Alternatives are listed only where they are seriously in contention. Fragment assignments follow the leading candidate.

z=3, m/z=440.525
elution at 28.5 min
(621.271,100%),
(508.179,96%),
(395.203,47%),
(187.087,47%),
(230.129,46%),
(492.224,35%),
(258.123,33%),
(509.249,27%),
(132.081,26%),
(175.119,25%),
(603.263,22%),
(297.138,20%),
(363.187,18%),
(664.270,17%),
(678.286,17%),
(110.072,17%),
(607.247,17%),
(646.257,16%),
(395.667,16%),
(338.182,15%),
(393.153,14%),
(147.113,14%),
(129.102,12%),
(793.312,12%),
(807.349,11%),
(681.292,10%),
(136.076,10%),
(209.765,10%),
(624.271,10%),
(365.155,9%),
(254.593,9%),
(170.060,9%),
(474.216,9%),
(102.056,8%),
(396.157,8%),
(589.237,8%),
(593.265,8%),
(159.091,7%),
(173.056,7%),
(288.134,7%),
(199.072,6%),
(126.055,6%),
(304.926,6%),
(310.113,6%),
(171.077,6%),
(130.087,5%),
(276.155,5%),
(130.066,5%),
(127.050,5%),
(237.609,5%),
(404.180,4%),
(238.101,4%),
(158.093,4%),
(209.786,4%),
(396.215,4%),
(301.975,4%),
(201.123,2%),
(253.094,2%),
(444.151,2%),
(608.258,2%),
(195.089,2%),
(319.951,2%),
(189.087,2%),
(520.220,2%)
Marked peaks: b6-H2O (621.27), b5-H2O (508.18), y3 (395.20), y4-NH3 (492.22), y4 (509.25), y1 (175.12), y6-NH3 (664.27), b7-H2O (678.29), imm H (110.07), y5-NH3 (607.25), y2 (338.18), b4-H2O (393.15), b8-H2O (793.31), y6 (681.29), imm Y (136.08), y5 (624.27), b5-H2O(2+) (254.59), a1 (102.06), int GD (173.06), b2-H2O (199.07), int GHD (310.11), y1-NH3 (158.09), int HD (253.09), int GH (195.09), a2 (189.09)
Proposed sequence: ESGHDLGDNGYR
Match confidence: 0.99
Mods: none | Calculated monoisotopic mass: 1318.5538 Da | Matched intensity: 55% | Stretches of unproven order: E1-L6

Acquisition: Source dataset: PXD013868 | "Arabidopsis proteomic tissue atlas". The sample is from Arabidopsis thaliana. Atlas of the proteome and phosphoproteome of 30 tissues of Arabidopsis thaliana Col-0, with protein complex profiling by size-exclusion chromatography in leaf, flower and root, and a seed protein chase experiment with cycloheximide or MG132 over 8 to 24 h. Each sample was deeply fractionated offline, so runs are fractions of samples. Experimental condition: strain: Columbia-0; genotype: wild type. The digestion used trypsin. How were the spectra acquired? On Q Exactive HF, using HCD.